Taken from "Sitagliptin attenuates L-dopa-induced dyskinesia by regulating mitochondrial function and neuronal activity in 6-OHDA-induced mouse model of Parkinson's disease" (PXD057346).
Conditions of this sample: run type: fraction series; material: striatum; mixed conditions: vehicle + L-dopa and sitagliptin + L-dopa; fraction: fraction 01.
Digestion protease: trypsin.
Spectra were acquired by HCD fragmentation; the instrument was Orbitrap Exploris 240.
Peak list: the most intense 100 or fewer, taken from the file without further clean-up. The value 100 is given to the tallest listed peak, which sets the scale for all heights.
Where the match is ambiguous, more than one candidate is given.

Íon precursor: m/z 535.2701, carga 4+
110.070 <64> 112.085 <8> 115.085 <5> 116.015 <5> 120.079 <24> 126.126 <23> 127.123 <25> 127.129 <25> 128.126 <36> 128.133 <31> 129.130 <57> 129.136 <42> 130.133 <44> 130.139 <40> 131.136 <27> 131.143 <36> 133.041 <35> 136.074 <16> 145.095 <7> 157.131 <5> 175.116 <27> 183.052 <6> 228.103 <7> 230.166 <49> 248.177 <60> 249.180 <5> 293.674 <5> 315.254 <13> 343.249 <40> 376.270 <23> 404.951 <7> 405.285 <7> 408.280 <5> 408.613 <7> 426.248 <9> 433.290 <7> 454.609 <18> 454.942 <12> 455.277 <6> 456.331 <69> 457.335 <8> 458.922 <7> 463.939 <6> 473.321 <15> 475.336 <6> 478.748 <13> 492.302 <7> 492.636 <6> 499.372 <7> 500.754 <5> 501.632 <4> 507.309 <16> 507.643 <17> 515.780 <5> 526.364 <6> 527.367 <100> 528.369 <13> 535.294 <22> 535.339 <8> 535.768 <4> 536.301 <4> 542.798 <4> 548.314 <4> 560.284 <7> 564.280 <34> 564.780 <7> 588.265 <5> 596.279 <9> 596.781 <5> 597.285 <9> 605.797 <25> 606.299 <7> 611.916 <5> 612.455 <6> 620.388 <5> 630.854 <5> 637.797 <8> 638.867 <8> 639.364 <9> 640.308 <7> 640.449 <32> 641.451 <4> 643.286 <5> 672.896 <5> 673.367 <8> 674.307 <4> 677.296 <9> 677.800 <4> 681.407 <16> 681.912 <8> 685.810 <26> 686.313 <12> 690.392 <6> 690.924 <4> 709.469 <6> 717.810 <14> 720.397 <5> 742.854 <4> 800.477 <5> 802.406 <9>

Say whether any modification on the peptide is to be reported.
Yes. To report: a TMT 6/10/11-plex tag on the N-terminus, carbamidomethylation on C5, oxidation on M6 and oxidation on M13.

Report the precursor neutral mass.
2137.051 Da; that is (m/z − 1.00728) times 4.

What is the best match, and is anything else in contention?
[TMT6plex]-ILALC[Carbamidomethyl]M[Oxidation]GNHELYM[Oxidation]RR
Posterior probability: 99%

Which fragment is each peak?
110.07 is immonium H, 112.09 is immonium R-NH3, 126.13 is reporter ion, 127.12 is reporter ion, 127.13 is reporter ion, 128.13 is reporter ion, 128.13 is reporter ion, 129.13 is reporter ion, 129.14 is reporter ion, 130.13 is reporter ion, 130.14 is reporter ion, 131.14 is reporter ion, 131.14 is reporter ion, 133.04 is immonium C(cam), 136.07 is immonium Y, 175.12 is y(1), 230.17 is whole tag, 315.25 is a(1), 343.25 is b(1), 456.33 is b(2), 457.34 is b(2) 13C, 499.37 is a(3), 527.37 is b(3), 528.37 is b(3) 13C, 564.28 is y(9)-CH4SO(2+), 564.78 is y(9)-CH4SO(2+) 13C, 596.28 is y(9)(2+), 596.78 is y(9)(2+) 13C, 612.46 is a(4), 640.45 is b(4), 641.45 is b(4) 13C, 690.39 is y(5)-CH4SO, 800.48 is b(5)

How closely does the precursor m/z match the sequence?
The m/z calculates to 535.2772, so the error is -13.3 ppm.

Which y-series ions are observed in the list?
y1 and y9.